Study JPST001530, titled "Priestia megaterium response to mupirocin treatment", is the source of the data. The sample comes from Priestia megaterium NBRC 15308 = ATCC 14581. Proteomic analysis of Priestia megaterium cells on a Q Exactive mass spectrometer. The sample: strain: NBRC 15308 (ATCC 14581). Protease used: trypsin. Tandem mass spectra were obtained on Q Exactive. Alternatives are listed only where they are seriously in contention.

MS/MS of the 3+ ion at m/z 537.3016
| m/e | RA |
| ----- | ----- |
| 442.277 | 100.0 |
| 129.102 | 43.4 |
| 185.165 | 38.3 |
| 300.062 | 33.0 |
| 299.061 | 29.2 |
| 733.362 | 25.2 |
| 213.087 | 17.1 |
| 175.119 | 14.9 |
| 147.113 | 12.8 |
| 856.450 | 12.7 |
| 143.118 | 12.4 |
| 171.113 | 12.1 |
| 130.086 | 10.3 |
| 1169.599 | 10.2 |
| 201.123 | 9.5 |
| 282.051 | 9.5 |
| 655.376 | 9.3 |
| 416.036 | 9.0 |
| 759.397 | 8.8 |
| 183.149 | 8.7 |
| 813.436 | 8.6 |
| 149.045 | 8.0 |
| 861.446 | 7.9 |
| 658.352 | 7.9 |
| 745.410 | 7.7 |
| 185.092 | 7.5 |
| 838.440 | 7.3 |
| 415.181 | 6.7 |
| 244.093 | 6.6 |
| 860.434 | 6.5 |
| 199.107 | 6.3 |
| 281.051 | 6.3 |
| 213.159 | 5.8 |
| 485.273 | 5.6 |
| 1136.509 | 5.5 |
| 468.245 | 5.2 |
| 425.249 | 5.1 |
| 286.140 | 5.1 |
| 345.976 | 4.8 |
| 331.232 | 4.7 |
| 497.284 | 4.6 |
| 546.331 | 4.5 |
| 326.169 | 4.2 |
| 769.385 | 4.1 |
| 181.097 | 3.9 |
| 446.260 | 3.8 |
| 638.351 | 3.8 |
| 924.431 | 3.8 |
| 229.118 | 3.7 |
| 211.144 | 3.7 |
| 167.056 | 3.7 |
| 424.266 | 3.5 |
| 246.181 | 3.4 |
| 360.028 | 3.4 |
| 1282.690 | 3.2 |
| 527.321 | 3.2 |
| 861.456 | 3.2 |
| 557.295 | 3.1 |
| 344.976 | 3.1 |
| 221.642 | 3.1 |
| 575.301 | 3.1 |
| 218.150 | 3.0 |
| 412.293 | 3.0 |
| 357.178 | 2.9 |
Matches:
#1 GIKLDQVPTTDPLGR, probability 0.99
Modifications: none; Theoretical neutral mass: 1608.8835 Da; Bond coverage: 9 of 14; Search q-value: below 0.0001; Species: Priestia megaterium; Observed mass: 1608.883 Da
Assignments:
y4: 442.277
y1: 175.119
y8: 856.450
a2: 143.118
b2: 171.113
b6: 655.376
y7: 759.397
y6: 658.352
y8-H2O: 838.440
PTTD internal: 415.181
KLDQ internal: 485.273
y4-NH3: 425.249
DPL internal: 326.169
b6-NH3: 638.351
y4-H2O: 424.266
b5: 527.321
y4^2: 221.642
b4: 412.293
LDQ internal: 357.178